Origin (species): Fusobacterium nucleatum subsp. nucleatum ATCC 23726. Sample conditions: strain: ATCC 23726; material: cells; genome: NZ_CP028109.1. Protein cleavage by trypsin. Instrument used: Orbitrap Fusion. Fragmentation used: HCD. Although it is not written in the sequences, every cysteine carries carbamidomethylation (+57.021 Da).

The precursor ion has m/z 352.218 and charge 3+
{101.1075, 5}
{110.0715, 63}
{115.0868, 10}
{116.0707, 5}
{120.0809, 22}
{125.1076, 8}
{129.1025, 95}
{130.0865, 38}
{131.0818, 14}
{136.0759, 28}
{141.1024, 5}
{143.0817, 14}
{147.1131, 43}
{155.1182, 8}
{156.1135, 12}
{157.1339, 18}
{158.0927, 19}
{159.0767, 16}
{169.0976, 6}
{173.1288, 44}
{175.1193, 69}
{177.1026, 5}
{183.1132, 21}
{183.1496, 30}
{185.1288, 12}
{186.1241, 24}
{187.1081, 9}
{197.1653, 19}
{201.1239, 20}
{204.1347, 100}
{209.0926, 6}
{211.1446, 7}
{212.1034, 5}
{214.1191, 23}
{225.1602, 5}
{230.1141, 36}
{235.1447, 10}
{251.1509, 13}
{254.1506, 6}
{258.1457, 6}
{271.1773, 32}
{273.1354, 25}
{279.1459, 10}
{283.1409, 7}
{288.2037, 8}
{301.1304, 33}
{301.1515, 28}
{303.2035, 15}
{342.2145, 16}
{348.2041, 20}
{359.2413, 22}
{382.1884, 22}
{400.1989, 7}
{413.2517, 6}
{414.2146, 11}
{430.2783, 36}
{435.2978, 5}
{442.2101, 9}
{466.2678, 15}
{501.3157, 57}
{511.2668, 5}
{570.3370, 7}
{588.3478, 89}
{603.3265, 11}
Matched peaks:
- 147.1131: y1 +K
- 204.1347: y2 +G
- 303.2035: y3 +V
- 466.2678: y4 +Y
- 603.3265: y5 +H
- 129.1025: y1-H2O
- 130.0865: y1-NH3
- 186.1241: y2-H2O
- 187.1081: y2-NH3
- 225.1602: b2-NH3
- 435.2978: b4-NH3
- 101.1075: a1
- 348.2041: internal PIH
- 400.1989: internal HYV
- 414.2146: internal IHY
- 511.2668: internal PIHY
- 110.0715: H immonium
- 136.0759: Y immonium
Putative peptide: KIPIHYVGK
Probability: 99%
Mods: none
Calculated mass: 1053.6335 Da
Cleavages seen: 5 of 8
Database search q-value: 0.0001
From protein: Protein translocase subunit SecY (secY, D5RFA9)
Residues: 238-246
Organism: Fusobacterium nucleatum
Order not fixed by the main ion series: K1-I4
Likely also present: LSAAAIR [z=2] - y1 175.1193, b2 201.1239, y2 288.2037, y3 359.2413, y4 430.2783, y5 501.3157, y6 588.3478